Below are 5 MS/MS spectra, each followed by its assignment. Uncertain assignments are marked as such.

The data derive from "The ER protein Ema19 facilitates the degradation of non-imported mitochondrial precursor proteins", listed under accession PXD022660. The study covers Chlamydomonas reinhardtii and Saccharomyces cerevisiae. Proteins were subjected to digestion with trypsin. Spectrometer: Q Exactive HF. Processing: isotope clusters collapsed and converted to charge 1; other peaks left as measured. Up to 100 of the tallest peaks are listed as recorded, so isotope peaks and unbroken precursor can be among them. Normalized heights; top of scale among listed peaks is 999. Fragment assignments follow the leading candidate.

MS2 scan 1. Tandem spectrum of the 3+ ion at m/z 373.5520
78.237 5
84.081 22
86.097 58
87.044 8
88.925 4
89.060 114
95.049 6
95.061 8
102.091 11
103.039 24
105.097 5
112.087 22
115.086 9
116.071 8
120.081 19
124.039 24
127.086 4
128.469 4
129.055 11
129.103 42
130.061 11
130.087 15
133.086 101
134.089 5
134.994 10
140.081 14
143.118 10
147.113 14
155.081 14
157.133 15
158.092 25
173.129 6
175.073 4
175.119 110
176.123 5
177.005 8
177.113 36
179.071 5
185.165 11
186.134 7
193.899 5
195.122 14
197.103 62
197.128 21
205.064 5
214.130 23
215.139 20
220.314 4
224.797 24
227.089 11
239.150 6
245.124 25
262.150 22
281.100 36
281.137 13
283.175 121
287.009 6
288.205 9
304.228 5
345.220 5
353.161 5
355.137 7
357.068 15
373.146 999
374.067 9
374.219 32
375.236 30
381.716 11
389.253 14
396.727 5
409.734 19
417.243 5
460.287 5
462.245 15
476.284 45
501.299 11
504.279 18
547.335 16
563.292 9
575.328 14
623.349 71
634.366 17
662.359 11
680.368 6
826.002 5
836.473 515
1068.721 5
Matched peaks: {"175.12": "y1", "262.15": "y2", "375.24": "y3", "476.28": "y4", "215.14": "b2", "158.09": "y1-NH3", "245.12": "y2-NH3", "197.13": "b2-H2O", "86.10": "immonium L/I", "112.09": "immonium R-NH3", "176.12": "y1 iso1"}
Top candidate: ITLTDVTISR (90%)
Protein: Uncharacterized protein (CHLRE_17g709000v5, A0A2K3CPG7)
Residues whose order the peaks leave open: I1-T2, L3-V6

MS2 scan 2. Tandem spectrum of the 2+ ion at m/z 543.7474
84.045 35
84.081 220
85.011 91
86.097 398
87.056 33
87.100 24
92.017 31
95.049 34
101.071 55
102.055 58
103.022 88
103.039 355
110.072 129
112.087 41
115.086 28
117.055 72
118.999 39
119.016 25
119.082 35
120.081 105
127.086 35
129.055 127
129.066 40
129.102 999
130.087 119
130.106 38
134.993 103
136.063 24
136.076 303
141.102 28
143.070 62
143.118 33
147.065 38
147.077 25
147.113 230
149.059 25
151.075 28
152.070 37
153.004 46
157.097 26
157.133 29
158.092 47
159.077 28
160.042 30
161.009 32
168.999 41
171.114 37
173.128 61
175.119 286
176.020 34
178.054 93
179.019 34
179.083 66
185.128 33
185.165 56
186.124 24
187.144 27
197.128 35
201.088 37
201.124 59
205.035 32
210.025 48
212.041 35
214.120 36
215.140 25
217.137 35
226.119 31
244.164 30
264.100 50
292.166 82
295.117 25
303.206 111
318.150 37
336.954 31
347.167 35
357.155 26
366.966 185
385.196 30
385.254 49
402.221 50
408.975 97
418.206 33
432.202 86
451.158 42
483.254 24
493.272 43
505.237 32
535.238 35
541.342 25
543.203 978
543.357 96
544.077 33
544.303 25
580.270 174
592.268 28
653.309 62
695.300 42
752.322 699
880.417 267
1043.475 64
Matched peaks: -
Top candidate: no peptide assigned

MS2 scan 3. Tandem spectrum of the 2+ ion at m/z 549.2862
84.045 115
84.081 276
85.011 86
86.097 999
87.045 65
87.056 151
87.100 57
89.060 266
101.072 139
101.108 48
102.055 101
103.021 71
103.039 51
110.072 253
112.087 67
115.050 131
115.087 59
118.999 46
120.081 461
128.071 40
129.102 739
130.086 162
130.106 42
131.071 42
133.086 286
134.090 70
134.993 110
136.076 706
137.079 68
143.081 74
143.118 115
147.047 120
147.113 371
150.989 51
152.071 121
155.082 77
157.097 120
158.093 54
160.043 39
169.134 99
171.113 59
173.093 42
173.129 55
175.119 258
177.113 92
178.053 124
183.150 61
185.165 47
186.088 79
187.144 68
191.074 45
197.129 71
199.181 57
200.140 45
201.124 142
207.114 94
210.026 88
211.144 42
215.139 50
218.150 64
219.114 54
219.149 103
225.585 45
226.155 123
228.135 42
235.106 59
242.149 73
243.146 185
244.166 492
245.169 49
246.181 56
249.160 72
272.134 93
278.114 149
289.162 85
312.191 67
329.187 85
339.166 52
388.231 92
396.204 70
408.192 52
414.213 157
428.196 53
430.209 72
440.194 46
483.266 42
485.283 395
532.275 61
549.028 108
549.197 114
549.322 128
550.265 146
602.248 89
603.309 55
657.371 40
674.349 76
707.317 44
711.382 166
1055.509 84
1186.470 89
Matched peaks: -
Top candidate: not identified

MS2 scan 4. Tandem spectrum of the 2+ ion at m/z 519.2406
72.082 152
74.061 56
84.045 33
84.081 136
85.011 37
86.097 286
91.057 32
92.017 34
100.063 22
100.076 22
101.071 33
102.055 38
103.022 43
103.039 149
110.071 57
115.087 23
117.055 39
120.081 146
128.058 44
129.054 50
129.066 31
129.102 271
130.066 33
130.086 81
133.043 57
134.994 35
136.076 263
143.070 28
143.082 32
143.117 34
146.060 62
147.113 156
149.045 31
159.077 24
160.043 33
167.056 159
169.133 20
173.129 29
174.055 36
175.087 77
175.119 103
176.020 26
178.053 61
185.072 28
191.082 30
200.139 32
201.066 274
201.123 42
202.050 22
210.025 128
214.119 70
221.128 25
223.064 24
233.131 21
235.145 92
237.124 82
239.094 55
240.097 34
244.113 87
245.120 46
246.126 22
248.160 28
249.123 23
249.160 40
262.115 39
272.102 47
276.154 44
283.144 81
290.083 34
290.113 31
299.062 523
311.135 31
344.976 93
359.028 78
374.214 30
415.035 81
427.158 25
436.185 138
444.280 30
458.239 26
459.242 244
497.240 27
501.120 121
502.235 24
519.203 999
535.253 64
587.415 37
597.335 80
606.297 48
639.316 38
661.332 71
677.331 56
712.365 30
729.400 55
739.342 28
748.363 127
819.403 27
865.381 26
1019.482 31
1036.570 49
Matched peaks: -
Top candidate: not identified

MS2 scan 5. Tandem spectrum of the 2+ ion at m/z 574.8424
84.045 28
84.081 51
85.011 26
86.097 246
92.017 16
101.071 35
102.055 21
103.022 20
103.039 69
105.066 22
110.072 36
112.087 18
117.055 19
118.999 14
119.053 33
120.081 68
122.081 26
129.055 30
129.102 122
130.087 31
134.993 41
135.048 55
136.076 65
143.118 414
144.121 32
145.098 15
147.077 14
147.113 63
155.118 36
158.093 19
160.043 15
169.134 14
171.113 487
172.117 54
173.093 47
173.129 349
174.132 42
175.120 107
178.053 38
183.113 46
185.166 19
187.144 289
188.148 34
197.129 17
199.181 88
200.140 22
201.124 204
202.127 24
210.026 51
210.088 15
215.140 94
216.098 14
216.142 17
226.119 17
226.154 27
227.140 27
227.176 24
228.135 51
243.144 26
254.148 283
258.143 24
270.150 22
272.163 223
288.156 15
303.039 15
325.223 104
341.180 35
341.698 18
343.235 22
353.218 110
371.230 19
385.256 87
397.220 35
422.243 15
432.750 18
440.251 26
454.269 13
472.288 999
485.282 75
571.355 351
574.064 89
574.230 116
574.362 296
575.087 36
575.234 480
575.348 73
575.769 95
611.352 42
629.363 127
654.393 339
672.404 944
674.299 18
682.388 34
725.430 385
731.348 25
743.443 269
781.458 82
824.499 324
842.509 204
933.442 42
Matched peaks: -
Top candidate: none found